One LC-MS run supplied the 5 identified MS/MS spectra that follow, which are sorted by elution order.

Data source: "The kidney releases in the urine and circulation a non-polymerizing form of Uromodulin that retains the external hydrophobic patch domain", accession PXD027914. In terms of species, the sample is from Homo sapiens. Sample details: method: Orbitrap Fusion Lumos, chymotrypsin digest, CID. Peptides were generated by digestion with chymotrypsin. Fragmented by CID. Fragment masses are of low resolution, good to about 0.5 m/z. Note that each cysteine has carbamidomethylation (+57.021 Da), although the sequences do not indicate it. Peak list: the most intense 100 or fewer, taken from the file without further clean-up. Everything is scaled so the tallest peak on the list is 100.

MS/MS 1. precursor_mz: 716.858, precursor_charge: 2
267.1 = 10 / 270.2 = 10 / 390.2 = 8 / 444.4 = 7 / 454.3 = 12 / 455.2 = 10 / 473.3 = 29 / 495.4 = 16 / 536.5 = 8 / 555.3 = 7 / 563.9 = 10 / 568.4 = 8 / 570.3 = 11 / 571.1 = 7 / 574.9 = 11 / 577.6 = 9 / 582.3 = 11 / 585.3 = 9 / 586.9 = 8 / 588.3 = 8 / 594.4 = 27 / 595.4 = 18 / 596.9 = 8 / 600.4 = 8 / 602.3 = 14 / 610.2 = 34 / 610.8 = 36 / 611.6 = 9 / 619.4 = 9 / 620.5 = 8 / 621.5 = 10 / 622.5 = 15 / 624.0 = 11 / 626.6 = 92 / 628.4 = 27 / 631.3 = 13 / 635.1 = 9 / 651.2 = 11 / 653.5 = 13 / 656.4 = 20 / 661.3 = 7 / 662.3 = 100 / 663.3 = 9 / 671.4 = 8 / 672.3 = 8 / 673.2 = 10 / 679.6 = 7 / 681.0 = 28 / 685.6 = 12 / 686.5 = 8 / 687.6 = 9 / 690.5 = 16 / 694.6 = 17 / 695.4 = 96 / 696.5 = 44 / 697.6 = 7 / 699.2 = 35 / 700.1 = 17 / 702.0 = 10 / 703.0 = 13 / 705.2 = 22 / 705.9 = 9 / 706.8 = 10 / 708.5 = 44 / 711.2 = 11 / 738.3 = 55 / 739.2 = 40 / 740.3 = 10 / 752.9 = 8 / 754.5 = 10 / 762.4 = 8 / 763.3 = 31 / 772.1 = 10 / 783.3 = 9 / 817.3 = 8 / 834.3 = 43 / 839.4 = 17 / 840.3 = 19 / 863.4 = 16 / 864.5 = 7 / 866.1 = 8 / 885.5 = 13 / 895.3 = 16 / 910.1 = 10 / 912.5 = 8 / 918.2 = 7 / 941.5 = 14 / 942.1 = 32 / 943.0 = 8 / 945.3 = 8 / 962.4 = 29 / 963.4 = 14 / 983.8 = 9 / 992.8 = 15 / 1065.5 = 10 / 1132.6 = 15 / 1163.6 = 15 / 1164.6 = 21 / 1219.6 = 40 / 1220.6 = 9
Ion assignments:
* 570.3 = y5
* 738.3 = y7
* 839.4 = y8
* 1163.6 = y11
* 270.2 = b2
* 495.4 = b4
* 594.4 = b5
* 695.4 = b6
* 863.4 = b8
* 1065.5 = b10
* 626.6 = b12(2+)
* 696.5 = b6 iso1
* 864.5 = b8 iso1
Top hit: RIPQVTPADSGEY
Probability correct: 0.99
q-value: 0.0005
Protein's organism: Homo sapiens
Observed mass: 1431.701 Da
Residues whose order the peaks leave open: R1-I2, P3-Q4, P7-A8, D9-S10, G11-E12

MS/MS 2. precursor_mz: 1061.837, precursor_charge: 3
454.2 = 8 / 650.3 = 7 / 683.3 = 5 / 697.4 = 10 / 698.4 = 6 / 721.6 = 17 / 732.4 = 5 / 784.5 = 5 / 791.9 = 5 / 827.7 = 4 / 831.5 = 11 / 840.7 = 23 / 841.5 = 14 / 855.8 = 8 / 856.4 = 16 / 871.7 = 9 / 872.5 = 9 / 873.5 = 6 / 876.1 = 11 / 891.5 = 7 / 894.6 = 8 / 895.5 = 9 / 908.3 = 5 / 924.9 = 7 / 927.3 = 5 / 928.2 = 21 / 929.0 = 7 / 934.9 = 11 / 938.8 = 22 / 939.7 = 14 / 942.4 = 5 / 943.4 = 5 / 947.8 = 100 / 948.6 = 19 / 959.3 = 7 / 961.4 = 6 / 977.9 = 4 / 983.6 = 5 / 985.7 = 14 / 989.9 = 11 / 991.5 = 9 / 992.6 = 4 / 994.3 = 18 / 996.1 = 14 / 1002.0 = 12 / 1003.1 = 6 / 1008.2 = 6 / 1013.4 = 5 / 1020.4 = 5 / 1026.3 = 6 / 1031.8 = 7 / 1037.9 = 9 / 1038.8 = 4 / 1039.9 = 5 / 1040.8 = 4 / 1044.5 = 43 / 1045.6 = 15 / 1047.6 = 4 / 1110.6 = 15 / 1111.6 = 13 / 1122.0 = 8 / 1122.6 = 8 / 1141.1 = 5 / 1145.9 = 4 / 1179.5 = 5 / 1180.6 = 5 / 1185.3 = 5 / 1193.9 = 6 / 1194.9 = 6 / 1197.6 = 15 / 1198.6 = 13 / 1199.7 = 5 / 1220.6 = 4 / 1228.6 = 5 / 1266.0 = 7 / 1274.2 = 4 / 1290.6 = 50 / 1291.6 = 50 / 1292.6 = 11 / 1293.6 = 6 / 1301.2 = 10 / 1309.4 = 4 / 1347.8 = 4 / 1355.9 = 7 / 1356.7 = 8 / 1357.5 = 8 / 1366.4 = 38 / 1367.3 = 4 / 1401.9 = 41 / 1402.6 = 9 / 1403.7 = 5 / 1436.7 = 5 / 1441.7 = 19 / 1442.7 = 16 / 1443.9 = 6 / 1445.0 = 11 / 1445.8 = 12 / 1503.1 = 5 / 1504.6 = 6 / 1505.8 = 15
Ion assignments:
* 454.2 = y4
* 942.4 = y10
* 1290.6 = y13
* 1504.6 = y15
* 994.3 = y20(2+)
* 1037.9 = y21(2+)
* 894.6 = b8
* 1110.6 = b10
* 1197.6 = b11
* 840.7 = b16(2+)
* 947.8 = b18(2+)
* 991.5 = b19(2+)
* 1122.0 = b21(2+)
* 934.9 = b28(3+)
* 1445.0 = b29(2+)
* 831.5 = b16-H2O(2+)
* 938.8 = b18-H2O(2+)
* 1356.7 = b27-H2O(2+)
* 1111.6 = b10 iso1
* 1198.6 = b11 iso1
* 1291.6 = y13 iso1
Top hit: MLTQPHSVSESPGKTVTISCTGSSGSIASNY
Probability correct: 0.99
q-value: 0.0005
Protein's organism: Homo sapiens
Observed mass: 3182.489 Da
Residues whose order the peaks leave open: M1-V8, S9-E10, P12-V16, T17-I18, C20-T21, G22-I27, N30-Y31

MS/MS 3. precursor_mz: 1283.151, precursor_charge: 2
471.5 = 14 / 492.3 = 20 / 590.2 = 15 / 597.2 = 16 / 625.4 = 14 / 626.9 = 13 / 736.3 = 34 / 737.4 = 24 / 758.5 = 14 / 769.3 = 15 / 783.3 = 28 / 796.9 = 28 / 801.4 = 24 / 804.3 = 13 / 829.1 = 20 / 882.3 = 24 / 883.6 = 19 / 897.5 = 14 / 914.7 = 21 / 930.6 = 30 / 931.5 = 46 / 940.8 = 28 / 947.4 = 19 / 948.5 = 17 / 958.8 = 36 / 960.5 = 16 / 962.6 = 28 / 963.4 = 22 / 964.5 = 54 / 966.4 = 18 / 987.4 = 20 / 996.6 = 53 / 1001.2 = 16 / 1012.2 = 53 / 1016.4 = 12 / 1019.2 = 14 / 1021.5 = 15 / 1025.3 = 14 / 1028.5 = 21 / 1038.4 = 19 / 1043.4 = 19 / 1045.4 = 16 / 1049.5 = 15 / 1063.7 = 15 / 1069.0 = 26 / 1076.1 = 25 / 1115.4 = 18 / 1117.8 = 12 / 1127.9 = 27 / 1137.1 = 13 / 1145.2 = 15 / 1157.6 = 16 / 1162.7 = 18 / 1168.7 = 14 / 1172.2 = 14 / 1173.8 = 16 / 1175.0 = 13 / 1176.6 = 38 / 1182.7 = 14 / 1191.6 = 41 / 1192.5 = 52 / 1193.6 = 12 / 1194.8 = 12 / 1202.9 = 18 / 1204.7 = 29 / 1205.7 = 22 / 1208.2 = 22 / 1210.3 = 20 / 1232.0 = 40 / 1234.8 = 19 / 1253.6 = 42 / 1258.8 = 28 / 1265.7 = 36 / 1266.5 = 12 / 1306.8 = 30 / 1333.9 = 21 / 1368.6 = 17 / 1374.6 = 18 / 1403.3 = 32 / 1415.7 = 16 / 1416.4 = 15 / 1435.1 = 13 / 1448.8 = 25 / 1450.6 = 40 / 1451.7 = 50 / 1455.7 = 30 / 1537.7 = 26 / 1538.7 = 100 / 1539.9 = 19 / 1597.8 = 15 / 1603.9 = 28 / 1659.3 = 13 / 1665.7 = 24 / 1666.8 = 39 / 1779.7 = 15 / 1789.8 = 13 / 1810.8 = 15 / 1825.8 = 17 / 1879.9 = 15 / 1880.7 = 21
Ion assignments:
* 736.3 = y6
* 1191.6 = y10
* 1306.8 = y11
* 1450.6 = y13
* 1537.7 = y14
* 1665.7 = y15
* 1879.9 = y17
* 1069.0 = y19(2+)
* 1028.5 = b9
* 1115.4 = b10
* 1374.6 = b13
* 883.6 = b8-NH3
* 769.3 = b7-H2O or y14(2+)
Top hit: IMAIEQTIKSGSDEVQVGQQRTF
Probability correct: 0.90
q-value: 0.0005
Protein's organism: Homo sapiens
Observed mass: 2564.287 Da
Residues whose order the peaks leave open: I1-I4, E5-Q6, T7-I8, G11-S12, E14-V17, G18-F23

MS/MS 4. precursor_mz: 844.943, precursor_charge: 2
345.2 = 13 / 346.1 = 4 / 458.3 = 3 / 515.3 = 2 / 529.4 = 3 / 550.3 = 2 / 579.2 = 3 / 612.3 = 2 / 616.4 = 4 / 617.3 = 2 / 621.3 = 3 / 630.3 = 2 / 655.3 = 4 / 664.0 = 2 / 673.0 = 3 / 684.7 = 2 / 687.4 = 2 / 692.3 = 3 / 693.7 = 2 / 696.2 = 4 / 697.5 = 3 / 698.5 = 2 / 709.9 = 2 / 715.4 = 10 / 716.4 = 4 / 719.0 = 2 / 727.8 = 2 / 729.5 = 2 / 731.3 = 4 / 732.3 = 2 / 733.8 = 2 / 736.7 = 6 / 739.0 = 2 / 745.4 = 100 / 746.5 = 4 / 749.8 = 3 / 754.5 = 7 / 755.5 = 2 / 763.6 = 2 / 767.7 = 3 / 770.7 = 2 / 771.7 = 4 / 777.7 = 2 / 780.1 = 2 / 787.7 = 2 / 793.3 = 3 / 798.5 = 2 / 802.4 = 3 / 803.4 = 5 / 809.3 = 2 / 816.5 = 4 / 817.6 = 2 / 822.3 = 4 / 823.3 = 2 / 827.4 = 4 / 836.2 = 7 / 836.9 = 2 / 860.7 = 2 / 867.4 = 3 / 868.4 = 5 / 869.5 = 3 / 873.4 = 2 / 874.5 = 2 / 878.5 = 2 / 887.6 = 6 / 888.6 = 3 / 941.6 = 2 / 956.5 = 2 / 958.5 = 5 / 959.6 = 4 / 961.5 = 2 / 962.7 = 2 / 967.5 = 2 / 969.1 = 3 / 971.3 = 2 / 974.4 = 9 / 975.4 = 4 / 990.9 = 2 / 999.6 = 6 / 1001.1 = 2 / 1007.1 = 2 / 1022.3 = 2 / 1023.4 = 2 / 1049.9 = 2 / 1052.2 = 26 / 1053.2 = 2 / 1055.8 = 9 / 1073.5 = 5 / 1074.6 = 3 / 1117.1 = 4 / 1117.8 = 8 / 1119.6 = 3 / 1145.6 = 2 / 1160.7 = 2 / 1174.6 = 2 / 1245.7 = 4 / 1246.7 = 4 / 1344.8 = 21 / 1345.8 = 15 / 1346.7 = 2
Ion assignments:
* 345.2 = y2
* 731.3 = y6
* 802.4 = y7
* 974.4 = y9
* 745.4 = y14(2+)
* 529.4 = b5
* 715.4 = b7
* 816.5 = b8
* 887.6 = b9
* 958.5 = b10
* 1245.7 = b13
* 1344.8 = b14
* 697.5 = b7-H2O
* 716.4 = b7 iso1
* 732.3 = y6 iso1
* 817.6 = b8 iso1
* 888.6 = b9 iso1
* 975.4 = y9 iso1
* 1345.8 = b14 iso1
Top hit: SLKLSSVTAADTAVYY
Probability correct: 0.99
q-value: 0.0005
Observed mass: 1687.871 Da
Residues whose order the peaks leave open: S1-L2, K3-S5, S6-V7, D11-A13

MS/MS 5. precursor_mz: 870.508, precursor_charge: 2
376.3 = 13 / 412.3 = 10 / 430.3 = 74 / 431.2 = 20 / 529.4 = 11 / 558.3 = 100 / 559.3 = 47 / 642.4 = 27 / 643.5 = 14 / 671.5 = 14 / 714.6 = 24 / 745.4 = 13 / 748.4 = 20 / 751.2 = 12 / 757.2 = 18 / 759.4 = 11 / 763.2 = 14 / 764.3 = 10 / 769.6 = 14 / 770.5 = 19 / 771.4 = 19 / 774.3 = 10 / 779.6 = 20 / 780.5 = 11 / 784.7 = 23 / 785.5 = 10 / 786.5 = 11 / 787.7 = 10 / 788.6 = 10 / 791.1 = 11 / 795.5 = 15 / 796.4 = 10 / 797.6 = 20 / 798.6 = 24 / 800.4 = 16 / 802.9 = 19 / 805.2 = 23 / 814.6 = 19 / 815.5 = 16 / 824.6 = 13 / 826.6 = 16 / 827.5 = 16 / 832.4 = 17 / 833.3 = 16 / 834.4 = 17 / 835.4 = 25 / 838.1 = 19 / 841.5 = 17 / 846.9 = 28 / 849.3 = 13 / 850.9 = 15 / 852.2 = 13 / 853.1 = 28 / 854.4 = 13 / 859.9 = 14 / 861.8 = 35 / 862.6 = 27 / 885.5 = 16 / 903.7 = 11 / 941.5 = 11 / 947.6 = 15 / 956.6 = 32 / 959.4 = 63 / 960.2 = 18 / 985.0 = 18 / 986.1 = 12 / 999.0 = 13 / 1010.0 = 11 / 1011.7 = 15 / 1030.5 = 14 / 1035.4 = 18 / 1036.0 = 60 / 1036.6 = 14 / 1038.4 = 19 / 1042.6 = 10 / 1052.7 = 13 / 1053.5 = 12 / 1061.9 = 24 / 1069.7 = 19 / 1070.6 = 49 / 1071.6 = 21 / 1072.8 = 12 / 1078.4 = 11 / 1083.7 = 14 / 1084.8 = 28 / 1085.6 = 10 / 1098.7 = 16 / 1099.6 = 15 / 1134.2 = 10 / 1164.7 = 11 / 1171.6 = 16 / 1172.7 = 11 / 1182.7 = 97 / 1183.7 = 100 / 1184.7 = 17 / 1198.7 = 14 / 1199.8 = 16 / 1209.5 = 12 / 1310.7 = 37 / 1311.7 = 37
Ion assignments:
* 529.4 = y4
* 814.6 = y7
* 885.5 = y8
* 956.6 = y9
* 1070.6 = y10
* 1198.7 = y11
* 1098.7 = b11
* 642.4 = y5 or a6
* 861.8 = p-H2O(2+)
* 1071.6 = y10 iso1
Top hit: SIVLEKNAAGDLQRLL
Probability correct: 0.99
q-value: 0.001
Protein's organism: Homo sapiens
Observed mass: 1739.001 Da
Residues whose order the peaks leave open: S1-E5, G10-D11, Q13-L16